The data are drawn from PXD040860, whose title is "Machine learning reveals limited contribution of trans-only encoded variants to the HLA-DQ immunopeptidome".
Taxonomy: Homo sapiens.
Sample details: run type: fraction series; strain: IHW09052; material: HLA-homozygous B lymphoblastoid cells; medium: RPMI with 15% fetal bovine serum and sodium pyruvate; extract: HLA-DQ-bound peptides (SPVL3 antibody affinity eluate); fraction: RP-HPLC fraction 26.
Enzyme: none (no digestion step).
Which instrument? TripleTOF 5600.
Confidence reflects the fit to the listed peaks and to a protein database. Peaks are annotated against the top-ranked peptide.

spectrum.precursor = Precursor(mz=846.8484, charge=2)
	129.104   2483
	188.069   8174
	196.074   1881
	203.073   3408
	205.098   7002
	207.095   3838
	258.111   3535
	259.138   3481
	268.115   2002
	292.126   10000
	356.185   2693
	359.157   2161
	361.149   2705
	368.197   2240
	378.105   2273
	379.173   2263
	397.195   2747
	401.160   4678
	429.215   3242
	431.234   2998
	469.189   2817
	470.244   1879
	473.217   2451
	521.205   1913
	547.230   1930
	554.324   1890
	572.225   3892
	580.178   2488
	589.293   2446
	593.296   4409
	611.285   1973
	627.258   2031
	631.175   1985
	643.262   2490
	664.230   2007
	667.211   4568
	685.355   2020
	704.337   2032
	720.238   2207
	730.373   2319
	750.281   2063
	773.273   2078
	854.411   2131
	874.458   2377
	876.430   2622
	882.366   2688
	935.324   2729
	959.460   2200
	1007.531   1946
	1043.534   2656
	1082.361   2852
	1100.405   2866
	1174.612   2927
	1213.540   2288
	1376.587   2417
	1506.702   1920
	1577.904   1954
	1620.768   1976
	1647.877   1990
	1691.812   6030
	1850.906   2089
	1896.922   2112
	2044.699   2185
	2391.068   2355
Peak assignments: y1 at 205.098, y2 at 292.126, y3-H2O at 361.149, b5 at 580.178, y5 at 593.296, b6 at 667.211, b7-H2O at 720.238, b9-H2O at 935.324, b10 at 1100.405
Match: SDMMDSAQSFITSSW (0.99)
Modifications: none; Precursor error: +0.9 ppm; Bonds covered: 5 of 14; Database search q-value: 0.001; Species: Homo sapiens; Neutral mass: 1691.682 Da